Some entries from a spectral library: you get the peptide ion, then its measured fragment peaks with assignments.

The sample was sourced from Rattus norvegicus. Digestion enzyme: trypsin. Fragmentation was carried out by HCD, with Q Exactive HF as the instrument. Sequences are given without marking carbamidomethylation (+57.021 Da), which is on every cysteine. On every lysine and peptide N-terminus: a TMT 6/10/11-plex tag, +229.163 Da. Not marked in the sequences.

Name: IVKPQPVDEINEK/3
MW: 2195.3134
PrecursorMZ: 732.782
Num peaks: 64
101.07 8 Imm-Q
110.07 19
120.08 12
136.08 11
175.12 9
230.17 52 cleaved tag
248.18 25
315.26 7 a1
343.25 14 b1
376.28 47 y1
400.29 22 b3^2
442.32 9 b2
447.32 6
480.28 15
498.85 10
505.32 15 y2
512.85 44 b5^2
524.30 6
550.32 6
550.81 6
596.91 9
606.35 6
606.86 8
607.36 9
610.91 19 b7^2
615.37 6
618.40 33
619.36 21 y3
634.38 11
662.33 10
668.43 46 b8^2
669.44 7
688.40 6
688.89 10
700.90 8
701.42 11
710.36 100
715.43 7
716.40 17
718.43 6
723.37 13
726.39 6
726.78 12 precursor-H2O^3
727.11 31 precursor-NH3^3
728.05 9
789.50 6 b10^2
794.95 7
799.59 8 b3
807.41 6
861.49 19 y5
878.00 7 y11^2
889.40 6
911.03 6 b12^2
927.55 10 y12^2
928.04 6
940.44 12
976.52 19 y6
984.08 7
1019.61 15
1020.10 35
1022.59 7
1024.71 5 b5
1172.64 17 y8
1397.75 11 y10
Est. probability: 0.99

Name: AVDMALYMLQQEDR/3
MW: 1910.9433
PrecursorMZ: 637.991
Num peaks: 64
101.07 5 Imm-Q
104.05 17 Imm-M
119.05 5
120.08 45
136.08 100 Imm-Y
175.12 26 y1
183.15 6
217.14 5
219.11 5
226.12 6
230.17 18 cleaved tag
240.10 4
240.14 7
242.15 6 int(LQ)
258.14 4
267.12 7 int(YM-CO)
290.15 12 y2
295.11 4 int(YM)
304.31 4
376.28 35
407.74 13
419.19 8 y3
463.31 5
487.32 4
504.34 11
515.30 26 b3
530.22 5 y4-NH3
541.35 6
547.25 14 y4
550.34 8
561.32 5
609.33 5
646.35 34 b4
657.30 5 y5-H2O
658.28 9 y5-NH3
659.40 11
667.41 12
675.31 27 y5
685.41 20
686.40 5
689.38 5 a5
717.38 73 b5
719.38 6
742.36 8
788.39 39 y6
789.40 11
815.45 8
830.47 61 b6
832.48 46
834.38 5
835.38 10
837.40 8
841.43 9
884.50 6
919.43 25 y7
945.56 5
948.47 5
949.47 7
993.53 19 b7
1002.59 4
1047.56 6
1071.61 23
1082.49 18 y8
1089.61 9
Est. probability: 0.99

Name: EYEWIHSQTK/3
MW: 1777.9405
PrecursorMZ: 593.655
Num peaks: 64
110.07 100 Imm-H
120.08 19
141.10 4
155.08 3
159.09 6 Imm-W
169.10 7
175.12 4
180.08 5
208.07 4
216.90 5
230.17 18 cleaved tag
235.12 3
248.18 29
270.11 15
307.62 6
317.14 12
327.12 5
345.13 25
355.07 4
367.16 5
376.28 25 y1
376.90 6
389.18 4
406.23 5 y5-H2O^2
415.24 9 y5^2
417.18 3
422.67 3
437.27 3
442.25 11
460.80 4
473.33 3
475.28 3
476.61 13
477.34 7
492.30 4
496.31 13
500.21 5
544.28 4 b6^2
549.31 10
564.84 26
587.67 8
587.98 5 precursor-NH3^3
588.35 3
605.38 10 y3
614.23 10
630.37 17
637.39 4
649.03 4
651.32 14 b3
662.87 5
665.88 15
692.42 24 y4
714.41 63
724.42 7
744.44 3
761.30 7
764.93 6
811.47 4 y5-H2O
812.47 7
829.47 7 y5
837.40 19 b4
844.34 6
924.50 5
950.48 17 b5
Est. probability: 0.99

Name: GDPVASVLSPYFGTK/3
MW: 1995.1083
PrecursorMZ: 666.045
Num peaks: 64
120.08 50 Imm-F
136.08 29 Imm-Y
156.10 14
185.09 13 int(SP)
201.12 12 int(LS)
219.13 17
230.17 34 cleaved tag
233.13 49 int(PY-CO)
243.11 9
261.12 35 int(PY)
262.15 38
274.14 14
299.67 15
320.18 25
335.19 10
348.16 9 int(SPY)
369.70 39
376.28 49 y1
378.71 12
402.22 43 b2
419.24 32
471.27 16 y6^2
477.32 24 y2
478.25 10
499.27 21 b3
518.29 15
534.35 100 y3
548.34 10
581.27 22
591.34 11
595.32 11
598.34 32 b4
602.35 20
656.38 10
663.41 9 y4-H2O
669.38 30 b5
681.41 87 y4
696.30 30
720.38 36
721.40 13
738.40 75 b6-H2O
749.42 23
756.41 68 b6
769.45 9
770.41 11
785.42 11
809.37 14
813.42 50
827.48 10 a7
833.47 36
837.47 15 b7-H2O
844.48 29 y5
855.48 55 b7
919.53 15
941.53 88 y6
943.52 9
946.55 14
968.56 29 b8
1028.56 29 y7
1029.55 9
1037.58 14 b9-H2O
1051.48 11
1055.60 19 b9
1141.65 9 y8
Est. probability: 0.99